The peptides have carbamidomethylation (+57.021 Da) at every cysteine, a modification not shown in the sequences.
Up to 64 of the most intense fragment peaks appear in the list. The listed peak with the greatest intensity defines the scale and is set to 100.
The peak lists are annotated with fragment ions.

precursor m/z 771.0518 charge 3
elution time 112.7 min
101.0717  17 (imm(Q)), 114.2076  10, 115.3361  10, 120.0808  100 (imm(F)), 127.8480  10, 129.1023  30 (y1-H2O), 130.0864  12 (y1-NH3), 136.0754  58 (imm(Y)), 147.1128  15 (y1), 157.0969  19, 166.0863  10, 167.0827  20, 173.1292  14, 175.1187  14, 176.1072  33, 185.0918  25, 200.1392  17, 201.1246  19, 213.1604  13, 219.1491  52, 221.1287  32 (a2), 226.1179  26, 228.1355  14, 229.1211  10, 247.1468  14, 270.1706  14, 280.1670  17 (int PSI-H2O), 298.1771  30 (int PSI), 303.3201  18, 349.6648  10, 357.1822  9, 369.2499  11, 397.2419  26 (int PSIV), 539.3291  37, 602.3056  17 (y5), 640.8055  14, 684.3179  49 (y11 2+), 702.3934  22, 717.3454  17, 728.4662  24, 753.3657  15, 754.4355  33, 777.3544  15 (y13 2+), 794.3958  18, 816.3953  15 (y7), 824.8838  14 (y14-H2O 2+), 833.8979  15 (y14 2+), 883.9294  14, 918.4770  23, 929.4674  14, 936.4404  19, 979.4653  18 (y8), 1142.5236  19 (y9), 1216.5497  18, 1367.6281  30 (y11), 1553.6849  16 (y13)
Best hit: FTPSIVIDAPQYYVDHFNGK
ID confidence: 90%
Alternatives: none
PTMs: none; Molecular formula: C109H155N25O31; Mass error: +0.6 ppm; Share of listed intensity explained: 45%; Bonds covered: 8 of 19; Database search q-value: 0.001; Neutral mass: 2310.134 Da; Order not fixed by the main ion series: F1-V6, D8-A9, P10-Q11, V14-D15, H16-G19

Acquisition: Cleaved with trypsin. Fragmentation used: HCD.